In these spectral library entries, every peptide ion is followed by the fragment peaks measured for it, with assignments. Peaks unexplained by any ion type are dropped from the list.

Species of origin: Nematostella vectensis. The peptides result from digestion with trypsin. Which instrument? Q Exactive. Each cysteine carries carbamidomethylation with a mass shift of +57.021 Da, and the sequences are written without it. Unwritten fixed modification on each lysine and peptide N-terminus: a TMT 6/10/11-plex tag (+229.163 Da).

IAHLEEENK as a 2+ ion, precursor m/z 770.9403
ion 110.071: 7 = immonium H
ion 230.169: 100 = whole tag
ion 315.258: 16 = a1
ion 343.253: 23 = b1
ion 376.274: 12 = y1
ion 386.295: 3 = a2
ion 414.290: 24 = b2
ion 490.316: 10 = y2
ion 523.354: 6 = a3
ion 551.349: 15 = b3
ion 619.360: 6 = y3
ion 664.433: 5 = b4
ion 748.398: 5 = y4
ion 793.470: 4 = b5
ion 859.431: 3 = y5-H2O
ion 877.444: 10 = y5
ion 922.512: 3 = b6
ion 990.526: 9 = y6
ion 1127.587: 10 = y7
ion 1198.623: 4 = y8
Reliability: near certain, 99%

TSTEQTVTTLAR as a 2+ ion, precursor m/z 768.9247
ion 101.071: 3 = immonium Q
ion 112.087: 11 = immonium R-NH3
ion 157.108: 5 = y1-H2O
ion 157.133: 3 = internal-LA-CO
ion 158.092: 16 = y1-NH3
ion 173.128: 2 = internal-TV-CO
ion 175.118: 100 = y1
ion 185.128: 4 = internal-LA
ion 201.123: 4 = internal-TV
ion 215.138: 4 = internal-TL
ion 229.129: 19 = y2-NH3
ion 230.169: 81 = whole tag
ion 246.155: 12 = y2
ion 303.222: 25 = a1
ion 331.216: 40 = b1
ion 342.212: 10 = y3-NH3
ion 359.239: 7 = y3
ion 390.253: 5 = a2
ion 400.238: 3 = b2-H2O
ion 418.248: 18 = b2
ion 443.260: 4 = y4-NH3
ion 460.286: 7 = y4
ion 491.299: 6 = a3
ion 501.284: 3 = b3-H2O
ion 519.295: 14 = b3
ion 544.307: 4 = y5-NH3
ion 561.333: 11 = y5
ion 620.343: 8 = a4
ion 630.327: 5 = b4-H2O
ion 648.337: 31 = b4
ion 660.402: 9 = y6
ion 761.450: 13 = y7
ion 776.396: 32 = b5
ion 849.448: 5 = a6
ion 859.433: 40 = b6-H2O
ion 877.443: 45 = b6
ion 889.507: 32 = y8
ion 948.517: 4 = a7
ion 958.502: 8 = b7-H2O
ion 976.511: 29 = b7
ion 1018.548: 16 = y9
ion 1059.547: 20 = b8-H2O
ion 1077.558: 26 = b8
ion 1119.595: 19 = y10
ion 1160.595: 18 = b9-H2O
ion 1178.606: 12 = b9
ion 1188.615: 3 = y11-H2O
ion 1206.628: 52 = y11
ion 1273.679: 6 = b10-H2O
ion 1291.685: 7 = b10
Reliability: near certain, 99%

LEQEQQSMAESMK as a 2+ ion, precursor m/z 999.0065
ion 101.071: 6 = immonium Q
ion 102.055: 3 = immonium E
ion 230.170: 100 = whole tag
ion 315.259: 13 = a1
ion 343.253: 20 = b1
ion 376.275: 31 = y1
ion 444.302: 8 = a2
ion 472.296: 21 = b2
ion 507.316: 7 = y2
ion 572.362: 5 = a3
ion 594.347: 21 = y3
ion 600.356: 12 = b3
ion 701.401: 7 = a4
ion 723.388: 6 = y4
ion 729.396: 13 = b4
ion 794.425: 9 = y5
ion 857.452: 9 = b5
ion 925.470: 4 = y6
ion 985.513: 9 = b6
ion 1012.494: 11 = y7
ion 1072.541: 6 = b7
ion 1140.557: 5 = y8
ion 1203.584: 4 = b8
ion 1268.621: 4 = y9
ion 1403.656: 3 = b10
Reliability: near certain, 99%

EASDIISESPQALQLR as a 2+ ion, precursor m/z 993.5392
ion 101.071: 5 = immonium Q
ion 112.087: 5 = immonium R-NH3
ion 175.119: 38 = y1
ion 226.118: 12 = internal-PQ
ion 230.170: 44 = whole tag
ion 242.149: 4 = internal-LQ
ion 271.176: 6 = y2-NH3
ion 288.202: 6 = y2
ion 297.155: 13 = internal-PQA
ion 313.150: 2 = internal-SPQ
ion 313.186: 3 = internal-QAL
ion 331.217: 22 = a1
ion 359.212: 46 = b1
ion 384.188: 2 = internal-SPQA
ion 399.234: 3 = y3-NH3
ion 402.254: 9 = a2
ion 410.239: 4 = internal-PQAL
ion 416.261: 5 = y3
ion 430.249: 23 = b2
ion 489.287: 5 = a3
ion 517.281: 11 = b3
ion 529.345: 4 = y4
ion 538.298: 4 = internal-PQALQ
ion 600.382: 4 = y5
ion 614.297: 3 = b4-H2O
ion 632.307: 100 = b4
ion 808.471: 4 = y7-NH3
ion 825.493: 15 = y7
ion 830.479: 2 = a6
ion 858.476: 25 = b6
ion 912.524: 24 = y8
ion 927.497: 7 = b7-H2O
ion 945.506: 10 = b7
ion 1041.568: 7 = y9
ion 1056.540: 6 = b8-H2O
ion 1074.550: 14 = b8
ion 1128.598: 24 = y10
ion 1143.574: 4 = b9-H2O
ion 1161.582: 20 = b9
ion 1241.683: 15 = y11
ion 1354.767: 16 = y12
ion 1386.692: 3 = b11
ion 1469.786: 3 = y13
ion 1556.824: 5 = y14
ion 1627.865: 5 = y15
Reliability: near certain, 99%